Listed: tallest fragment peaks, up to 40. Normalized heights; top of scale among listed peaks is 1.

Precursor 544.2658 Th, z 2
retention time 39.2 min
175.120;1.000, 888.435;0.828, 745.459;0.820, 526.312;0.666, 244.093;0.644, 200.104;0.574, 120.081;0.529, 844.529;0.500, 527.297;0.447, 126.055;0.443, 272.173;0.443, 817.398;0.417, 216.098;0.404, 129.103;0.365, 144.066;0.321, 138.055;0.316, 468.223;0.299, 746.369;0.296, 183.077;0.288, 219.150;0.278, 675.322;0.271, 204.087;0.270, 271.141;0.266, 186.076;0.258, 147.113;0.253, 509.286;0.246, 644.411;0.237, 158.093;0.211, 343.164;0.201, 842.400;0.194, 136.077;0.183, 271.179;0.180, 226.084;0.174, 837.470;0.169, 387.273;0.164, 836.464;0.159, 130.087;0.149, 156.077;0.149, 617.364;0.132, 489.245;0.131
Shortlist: {"AQAAAWENAR": 0.90}
PTMs: none
Chemical formula: C46H70N16O15
Calculated monoisotopic mass: 1086.5207 Da
Mass error: -3.3 ppm
Bonds covered: 5 of 9
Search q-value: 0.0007
Neutral mass: 1086.517 Da
Identified fragments: y1-NH3 158.09; y1 175.12; b2-NH3 183.08; b2 200.10; b3 271.14; y4 489.25; y5 675.32; y7 817.40; y8 888.44

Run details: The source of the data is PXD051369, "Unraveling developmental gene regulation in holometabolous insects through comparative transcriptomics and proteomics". Sample organism: Bombyx mori. Experimental condition: material: whole animal; time: pupa, day 3 post-pupation; stage: pupa. Peptides were produced with trypsin as the protease. Instrument: Orbitrap Exploris 480; fragmentation: HCD.